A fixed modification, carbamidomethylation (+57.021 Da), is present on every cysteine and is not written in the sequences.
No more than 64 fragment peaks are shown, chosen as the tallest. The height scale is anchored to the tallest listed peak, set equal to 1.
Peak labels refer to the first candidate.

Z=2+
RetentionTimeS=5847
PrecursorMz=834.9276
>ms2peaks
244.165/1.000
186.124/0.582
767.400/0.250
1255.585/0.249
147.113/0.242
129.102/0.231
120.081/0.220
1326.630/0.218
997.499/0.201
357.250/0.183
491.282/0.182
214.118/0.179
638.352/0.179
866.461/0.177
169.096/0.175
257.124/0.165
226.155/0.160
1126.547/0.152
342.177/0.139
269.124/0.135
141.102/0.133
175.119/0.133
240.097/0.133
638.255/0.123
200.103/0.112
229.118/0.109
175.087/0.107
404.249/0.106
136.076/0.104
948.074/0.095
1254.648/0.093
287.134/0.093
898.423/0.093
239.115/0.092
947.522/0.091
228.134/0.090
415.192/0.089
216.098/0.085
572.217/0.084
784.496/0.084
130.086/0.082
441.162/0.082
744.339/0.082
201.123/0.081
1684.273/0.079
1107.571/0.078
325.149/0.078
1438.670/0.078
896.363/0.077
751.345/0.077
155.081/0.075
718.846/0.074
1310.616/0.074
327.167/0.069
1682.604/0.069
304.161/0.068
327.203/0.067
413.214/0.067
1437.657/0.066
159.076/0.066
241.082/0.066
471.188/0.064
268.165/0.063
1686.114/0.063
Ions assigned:
| m/z | ion |
|---|---|
| 147.113 | y1+ |
| 244.165 | y2+ |
| 357.250 | y3+ |
| 784.496 | y7+ |
| 1107.571 | y9+ |
| 1254.648 | y10+ |
| 159.076 | b2+ |
| 287.134 | b3+ |
| 415.192 | b4+ |
| 129.102 | y1-H2O+ |
| 130.086 | y1-NH3+ |
| 226.155 | y2-H2O+ |
| 269.124 | b3-H2O+ |
| 327.203 | internal-NVL |
| 572.217 | internal-FCYT |
| 120.081 | immonium F |
| 136.076 | immonium Y |
Ranking:
1. ASQQFCYTNVLIPK (confidence 0.99)
Monoisotopic mass: 1667.8341 Da | Precursor mass error: +3.9 ppm | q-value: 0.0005 | From protein: Nuclear envelope integral membrane protein 1 (NEMP1, O14524)
Another precursor seems to contribute: NVQAEEMVEFSSGLK [z=2] - b2+ 214.118, b3+ 342.177, y4+ 404.249, b4+ 413.214, y5+ 491.282, y6+ 638.352, y8+ 866.461, y9+ 997.499, y10+ 1126.547, y11+ 1255.585, y12+ 1326.630

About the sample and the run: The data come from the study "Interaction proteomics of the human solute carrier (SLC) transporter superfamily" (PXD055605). The sample was prepared from Homo sapiens. Sample details: strain: HEK 293 Jump In T-REx; material: cells; genotype: overexpression of strep-HA-tagged SLC15A3; treatment: doxycycline induction; dose: 1 µg/mL doxycycline; time: 24 h induction; medium: high-glucose DMEM with 10% FBS; extract: StrepTactin affinity purification. The peptides result from digestion with trypsin. The mass spectrometer used was Q Exactive, with HCD as the fragmentation method.